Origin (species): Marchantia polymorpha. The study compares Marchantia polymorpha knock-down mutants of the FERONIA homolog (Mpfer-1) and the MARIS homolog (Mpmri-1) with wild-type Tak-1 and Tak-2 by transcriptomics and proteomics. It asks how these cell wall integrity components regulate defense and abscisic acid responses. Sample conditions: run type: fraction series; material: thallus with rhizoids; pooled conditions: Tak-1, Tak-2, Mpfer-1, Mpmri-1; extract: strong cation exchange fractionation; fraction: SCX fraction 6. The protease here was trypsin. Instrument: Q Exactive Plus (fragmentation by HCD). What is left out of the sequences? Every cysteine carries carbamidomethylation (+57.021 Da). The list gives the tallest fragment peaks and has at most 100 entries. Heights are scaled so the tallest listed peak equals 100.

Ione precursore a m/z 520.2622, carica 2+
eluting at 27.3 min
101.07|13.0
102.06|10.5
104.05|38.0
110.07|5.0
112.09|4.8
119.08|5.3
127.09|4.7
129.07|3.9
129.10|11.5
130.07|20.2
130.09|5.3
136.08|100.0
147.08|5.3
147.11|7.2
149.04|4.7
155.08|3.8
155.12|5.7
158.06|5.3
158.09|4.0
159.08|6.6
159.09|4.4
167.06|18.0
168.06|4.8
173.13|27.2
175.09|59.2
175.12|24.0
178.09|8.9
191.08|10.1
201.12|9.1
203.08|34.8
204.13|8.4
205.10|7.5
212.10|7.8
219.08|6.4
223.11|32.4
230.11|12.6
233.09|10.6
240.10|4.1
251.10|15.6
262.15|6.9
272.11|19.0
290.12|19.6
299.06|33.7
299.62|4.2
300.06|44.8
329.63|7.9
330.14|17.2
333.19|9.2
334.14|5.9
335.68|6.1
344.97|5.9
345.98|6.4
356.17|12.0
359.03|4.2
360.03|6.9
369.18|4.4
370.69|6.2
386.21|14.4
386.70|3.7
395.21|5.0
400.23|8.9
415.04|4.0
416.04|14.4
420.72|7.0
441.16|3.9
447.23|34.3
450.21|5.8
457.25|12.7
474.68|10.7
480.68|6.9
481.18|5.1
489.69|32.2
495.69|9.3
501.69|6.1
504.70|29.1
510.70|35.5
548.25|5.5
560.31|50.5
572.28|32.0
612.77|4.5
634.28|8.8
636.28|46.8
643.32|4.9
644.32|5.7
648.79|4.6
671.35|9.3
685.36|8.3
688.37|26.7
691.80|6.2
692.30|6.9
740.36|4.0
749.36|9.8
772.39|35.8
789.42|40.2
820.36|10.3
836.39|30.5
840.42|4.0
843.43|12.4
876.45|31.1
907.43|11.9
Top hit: YSTQLNASR
Reliability: very high
Alternative assignments: none in contention
PTMs: none
Matched intensity: 33%
Bond coverage: 8 of 8
Measured neutral mass: 1038.510 Da
Labelled peaks:
101.07: imm(Q)
112.09: imm(R-17)
136.08: imm(Y)
158.09: y1-17
175.12: y1
223.11: a2
233.09: b2-18
251.10: b2
262.15: y2
333.19: y3
334.14: b3-18
335.68: y6-18^2+
386.21: y7-18^2+
386.70: y7-17^2+
395.21: y7^2+
447.23: y4
560.31: y5
671.35: y6-17
688.37: y6
772.39: y7-17
789.42: y7
876.45: y8